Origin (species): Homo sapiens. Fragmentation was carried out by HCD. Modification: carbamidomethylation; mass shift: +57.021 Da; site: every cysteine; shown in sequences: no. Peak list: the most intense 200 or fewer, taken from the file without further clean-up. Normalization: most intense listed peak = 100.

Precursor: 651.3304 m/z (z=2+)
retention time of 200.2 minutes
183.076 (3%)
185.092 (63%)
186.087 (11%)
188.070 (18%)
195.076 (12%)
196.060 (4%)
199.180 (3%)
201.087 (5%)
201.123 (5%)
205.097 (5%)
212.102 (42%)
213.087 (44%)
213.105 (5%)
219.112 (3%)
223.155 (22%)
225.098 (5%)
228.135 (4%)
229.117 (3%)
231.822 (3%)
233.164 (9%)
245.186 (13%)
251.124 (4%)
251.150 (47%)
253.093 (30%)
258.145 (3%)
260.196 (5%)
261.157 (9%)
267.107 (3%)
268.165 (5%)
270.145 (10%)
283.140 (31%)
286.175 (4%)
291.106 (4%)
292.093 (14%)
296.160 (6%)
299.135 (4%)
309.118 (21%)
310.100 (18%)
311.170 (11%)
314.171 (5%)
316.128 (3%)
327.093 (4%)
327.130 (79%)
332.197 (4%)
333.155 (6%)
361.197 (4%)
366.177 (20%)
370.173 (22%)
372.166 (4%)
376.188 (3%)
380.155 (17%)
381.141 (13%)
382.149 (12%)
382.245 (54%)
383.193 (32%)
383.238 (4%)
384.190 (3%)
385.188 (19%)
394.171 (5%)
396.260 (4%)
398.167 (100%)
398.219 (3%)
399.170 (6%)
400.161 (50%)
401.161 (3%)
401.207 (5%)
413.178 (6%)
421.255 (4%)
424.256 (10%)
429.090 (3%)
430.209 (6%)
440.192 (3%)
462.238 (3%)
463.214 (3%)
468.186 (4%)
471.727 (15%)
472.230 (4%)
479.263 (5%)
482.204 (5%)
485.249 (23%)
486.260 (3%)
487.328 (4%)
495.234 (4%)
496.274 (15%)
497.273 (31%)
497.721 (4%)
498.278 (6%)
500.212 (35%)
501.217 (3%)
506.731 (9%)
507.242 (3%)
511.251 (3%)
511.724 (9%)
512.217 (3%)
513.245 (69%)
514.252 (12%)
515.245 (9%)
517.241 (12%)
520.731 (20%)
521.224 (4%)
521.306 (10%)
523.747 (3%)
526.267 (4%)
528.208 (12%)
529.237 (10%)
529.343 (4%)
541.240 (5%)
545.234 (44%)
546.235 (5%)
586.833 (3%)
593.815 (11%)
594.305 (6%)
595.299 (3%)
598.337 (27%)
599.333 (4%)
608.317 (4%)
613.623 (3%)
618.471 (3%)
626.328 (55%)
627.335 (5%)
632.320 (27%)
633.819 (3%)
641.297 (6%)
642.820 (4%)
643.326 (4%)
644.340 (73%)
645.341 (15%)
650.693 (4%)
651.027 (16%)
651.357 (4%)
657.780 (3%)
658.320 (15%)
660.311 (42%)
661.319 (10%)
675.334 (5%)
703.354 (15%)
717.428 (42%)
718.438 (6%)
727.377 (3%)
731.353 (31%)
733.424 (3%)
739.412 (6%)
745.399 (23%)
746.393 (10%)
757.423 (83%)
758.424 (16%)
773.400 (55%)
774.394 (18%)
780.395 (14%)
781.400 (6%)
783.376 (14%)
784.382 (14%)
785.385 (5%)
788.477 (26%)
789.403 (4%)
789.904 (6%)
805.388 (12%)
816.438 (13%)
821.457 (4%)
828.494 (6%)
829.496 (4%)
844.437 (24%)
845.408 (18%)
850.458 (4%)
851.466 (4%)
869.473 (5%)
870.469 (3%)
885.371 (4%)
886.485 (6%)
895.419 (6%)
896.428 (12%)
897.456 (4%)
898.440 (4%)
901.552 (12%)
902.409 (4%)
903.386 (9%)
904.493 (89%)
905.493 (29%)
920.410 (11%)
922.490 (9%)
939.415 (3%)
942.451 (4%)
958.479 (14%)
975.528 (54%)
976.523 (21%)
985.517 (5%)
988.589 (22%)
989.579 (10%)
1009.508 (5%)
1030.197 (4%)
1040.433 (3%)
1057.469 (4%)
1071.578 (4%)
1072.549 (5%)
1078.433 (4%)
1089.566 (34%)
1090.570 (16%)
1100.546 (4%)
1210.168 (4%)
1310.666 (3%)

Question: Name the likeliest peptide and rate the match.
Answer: {"DPNAFLFDHLL": "99%"}

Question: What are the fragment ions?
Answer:
* 245.186 = y2
* 382.245 = y3
* 497.273 = y4
* 644.340 = y5
* 757.423 = y6
* 904.493 = y7
* 975.528 = y8
* 1089.566 = y9
* 593.815 = y10++
* 213.087 = b2
* 327.130 = b3
* 398.167 = b4
* 545.234 = b5
* 658.320 = b6
* 805.388 = b7
* 920.410 = b8
* 1057.469 = b9
* 529.237 = b9++
* 479.263 = y4-H2O
* 626.328 = y5-H2O
* 739.412 = y6-H2O
* 886.485 = y7-H2O
* 1072.549 = y9-NH3
* 195.076 = b2-H2O
* 309.118 = b3-H2O
* 310.100 = b3-NH3
* 380.155 = b4-H2O
* 381.141 = b4-NH3
* 528.208 = b5-NH3
* 641.297 = b6-NH3
* 902.409 = b8-H2O
* 903.386 = b8-NH3
* 520.731 = b9-NH3++
* 185.092 = a2
* 299.135 = a3
* 370.173 = a4
* 517.241 = a5
* 642.820 = precursor-NH3++
* 186.087 = int(NA)
* 212.102 = int(PN)
* 219.112 = int(AF)
* 223.155 = int(HL-CO)
* 225.098 = int(DH-CO)
* 233.164 = int(FL-CO)
* 251.150 = int(HL)
* 253.093 = int(DH)
* 261.157 = int(FL)
* 283.140 = int(PNA)
* 332.197 = int(AFL)
* 333.155 = int(NAF)
* 366.177 = int(DHL)
* 376.188 = int(LFD)
* 400.161 = int(FDH)
* 430.209 = int(PNAF)
* 513.245 = int(LFDH)
* 213.105 = int(PN) 13C
* 399.170 = b4 13C
* 401.161 = int(FDH) 13C
* 498.278 = y4 13C
* 514.252 = int(LFDH) 13C
* 546.235 = b5 13C
* 627.335 = y5-H2O 13C
* 643.326 = precursor-NH3++ 13C
* 645.341 = y5 13C
* 758.424 = y6 13C
* 905.493 = y7 13C
* 976.523 = y8 13C
* 1090.570 = y9 13C

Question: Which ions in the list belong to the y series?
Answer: y2, y3, y4, y5, y6, y7, y8, y9 and y10.

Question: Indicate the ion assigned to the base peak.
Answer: The m/z 398.167 peak is b4, meaning the first 4 residues (DPNA), charge 1+.

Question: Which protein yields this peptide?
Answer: Eukaryotic translation initiation factor 3 subunit M (EIF3M, Q7L2H7), residues 214 to 224.

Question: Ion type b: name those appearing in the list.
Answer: b2, b3, b4, b5, b6, b7, b8 and b9.